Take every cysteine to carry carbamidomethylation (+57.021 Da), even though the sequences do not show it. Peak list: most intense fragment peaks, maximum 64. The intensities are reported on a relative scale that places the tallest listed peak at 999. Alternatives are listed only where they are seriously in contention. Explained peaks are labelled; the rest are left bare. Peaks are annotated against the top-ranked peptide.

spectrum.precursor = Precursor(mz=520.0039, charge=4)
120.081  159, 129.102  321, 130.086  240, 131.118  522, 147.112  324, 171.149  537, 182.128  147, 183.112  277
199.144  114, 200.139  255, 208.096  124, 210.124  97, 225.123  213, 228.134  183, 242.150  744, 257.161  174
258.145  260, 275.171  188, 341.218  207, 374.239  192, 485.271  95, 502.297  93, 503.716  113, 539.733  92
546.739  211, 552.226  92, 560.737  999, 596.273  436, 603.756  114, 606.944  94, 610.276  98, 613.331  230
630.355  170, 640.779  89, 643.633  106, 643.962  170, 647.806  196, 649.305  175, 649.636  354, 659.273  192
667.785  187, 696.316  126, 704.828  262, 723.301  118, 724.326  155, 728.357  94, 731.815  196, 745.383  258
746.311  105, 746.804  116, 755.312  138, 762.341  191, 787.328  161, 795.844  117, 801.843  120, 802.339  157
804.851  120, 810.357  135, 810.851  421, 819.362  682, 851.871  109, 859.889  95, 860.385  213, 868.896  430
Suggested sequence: not identified
Neutral mass: 2075.986 Da

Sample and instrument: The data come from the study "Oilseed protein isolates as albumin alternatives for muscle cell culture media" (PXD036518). Recorded for this sample: organism: Brassica napus; material: rapeseed protein isolate; extract: alkaline extraction, acid precipitation, soluble at pH 7.2, ultrafiltration 3 kDa. Digestion enzyme: trypsin. Run on Orbitrap Exploris 480, fragmented with HCD.